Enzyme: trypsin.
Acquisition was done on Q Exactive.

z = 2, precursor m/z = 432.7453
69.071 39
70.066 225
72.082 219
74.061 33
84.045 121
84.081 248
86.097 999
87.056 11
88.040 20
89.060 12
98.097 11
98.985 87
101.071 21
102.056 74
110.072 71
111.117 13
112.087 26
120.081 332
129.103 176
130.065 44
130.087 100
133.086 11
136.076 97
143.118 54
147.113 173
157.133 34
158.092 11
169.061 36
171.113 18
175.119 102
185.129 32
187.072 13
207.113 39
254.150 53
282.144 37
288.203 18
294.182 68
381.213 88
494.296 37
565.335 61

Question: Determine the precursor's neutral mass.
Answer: 863.476 Da, the result of (m/z minus 1.00728) times 2.

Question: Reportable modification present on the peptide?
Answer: No modification to report.

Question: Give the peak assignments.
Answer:
- 84.045: imm. E-H2O
- 84.081: imm. K-NH3
- 86.097: imm. L/I
- 102.056: a1
- 120.081: imm. F
- 129.103: y1-H2O
- 130.087: y1-NH3
- 143.118: GL-CO internal
- 147.113: y1
- 157.133: LA-CO internal
- 169.061: b2-H2O
- 171.113: GL internal
- 185.129: LA internal
- 187.072: b2
- 282.144: b3-H2O
- 294.182: y2
- 381.213: y3
- 494.296: y4
- 565.335: y5

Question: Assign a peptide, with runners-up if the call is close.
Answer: EGLALSFK - 99%